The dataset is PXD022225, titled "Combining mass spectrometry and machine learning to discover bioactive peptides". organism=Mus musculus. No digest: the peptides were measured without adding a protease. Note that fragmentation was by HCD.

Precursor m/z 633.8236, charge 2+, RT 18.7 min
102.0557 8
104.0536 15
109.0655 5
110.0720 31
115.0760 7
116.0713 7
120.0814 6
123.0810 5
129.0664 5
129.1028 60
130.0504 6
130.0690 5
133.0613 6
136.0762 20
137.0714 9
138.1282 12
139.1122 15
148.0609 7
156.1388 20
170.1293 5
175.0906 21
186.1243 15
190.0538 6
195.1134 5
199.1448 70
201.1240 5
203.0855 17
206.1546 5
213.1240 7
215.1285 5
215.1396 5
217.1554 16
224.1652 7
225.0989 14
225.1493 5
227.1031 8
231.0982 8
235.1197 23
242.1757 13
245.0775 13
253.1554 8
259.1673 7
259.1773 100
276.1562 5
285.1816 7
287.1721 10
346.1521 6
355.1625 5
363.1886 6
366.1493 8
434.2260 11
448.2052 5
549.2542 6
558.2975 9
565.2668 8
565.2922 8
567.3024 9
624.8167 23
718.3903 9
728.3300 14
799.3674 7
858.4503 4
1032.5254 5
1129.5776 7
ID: HPEQLITGKED
Reliability: 99%
PTMs: none; Formula: C54H87N15O20; Theoretical neutral mass: 1265.6252 Da; Intensity explained: 21%; Bonds covered: 5 of 10; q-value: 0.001
Marked peaks:
  448.2052 y4
  549.2542 y5 +T
  1032.5254 y9
  1129.5776 y10 +P
  565.2922 y10++
  235.1197 b2 +HP
  718.3903 b6
  567.3024 b10++
  245.0775 y2-H2O
  346.1521 b3-H2O
  858.4503 b8-H2O
  558.2975 b10-H2O++
  624.8167 precursor-H2O++
  102.0557 Imm-E
  110.0720 Imm-H